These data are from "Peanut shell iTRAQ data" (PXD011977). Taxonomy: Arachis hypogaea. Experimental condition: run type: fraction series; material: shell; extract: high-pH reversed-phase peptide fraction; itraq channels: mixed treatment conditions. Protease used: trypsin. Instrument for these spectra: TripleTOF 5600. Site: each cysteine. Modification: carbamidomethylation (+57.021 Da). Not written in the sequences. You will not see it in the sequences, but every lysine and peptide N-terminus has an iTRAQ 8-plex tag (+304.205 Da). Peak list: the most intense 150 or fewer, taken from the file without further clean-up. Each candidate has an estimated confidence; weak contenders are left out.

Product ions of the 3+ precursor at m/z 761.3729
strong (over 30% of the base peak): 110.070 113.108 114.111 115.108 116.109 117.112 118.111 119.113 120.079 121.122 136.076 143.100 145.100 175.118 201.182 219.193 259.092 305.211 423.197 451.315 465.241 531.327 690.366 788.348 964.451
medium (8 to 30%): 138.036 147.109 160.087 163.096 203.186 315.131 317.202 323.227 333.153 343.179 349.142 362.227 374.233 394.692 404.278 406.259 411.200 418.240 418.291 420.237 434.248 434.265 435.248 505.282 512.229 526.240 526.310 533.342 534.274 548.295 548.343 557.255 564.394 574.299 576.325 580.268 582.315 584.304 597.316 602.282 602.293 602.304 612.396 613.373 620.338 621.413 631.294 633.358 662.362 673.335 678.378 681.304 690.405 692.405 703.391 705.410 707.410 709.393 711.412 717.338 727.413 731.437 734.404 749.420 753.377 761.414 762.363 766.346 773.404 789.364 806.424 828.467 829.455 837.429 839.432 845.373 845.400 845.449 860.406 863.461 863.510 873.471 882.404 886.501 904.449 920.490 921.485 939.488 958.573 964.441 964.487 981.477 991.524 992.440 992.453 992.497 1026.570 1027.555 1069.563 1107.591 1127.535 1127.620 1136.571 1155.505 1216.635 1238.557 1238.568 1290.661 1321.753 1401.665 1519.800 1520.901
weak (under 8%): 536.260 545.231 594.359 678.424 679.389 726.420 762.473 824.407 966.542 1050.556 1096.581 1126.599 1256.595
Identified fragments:
mz,ion
175.118,y1
418.240,y4
531.327,y5
678.378,y6
749.420,y7
863.461,y8
1290.661,y11
465.241,b1
602.304,b2
673.335,b3
394.692,b4²⁺
845.400,b5
423.197,b5²⁺
992.453,b6
1155.505,b7
845.449,y8-H2O
1238.557,b8-H2O
574.299,a2
333.153,internal-NAF
110.070,Imm-H
136.076,Imm-Y
305.211,whole tag
113.108,tag reporter
114.111,tag reporter
115.108,tag reporter
116.109,tag reporter
117.112,tag reporter
118.111,tag reporter
119.113,tag reporter
121.122,tag reporter
Plausible peptides:
- CHAN[Deamidated]GFYTYNAFITAAR | 0.98
Molecular formula: C96[13C]7H148N27[15N]O29S; Calculated monoisotopic mass: 2281.0893 Da; Mass error: +3.3 ppm; Explained intensity: 37%; Cleavages seen: 13 of 16; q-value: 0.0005; Stretches of unproven order: T8-Y9, T14-A16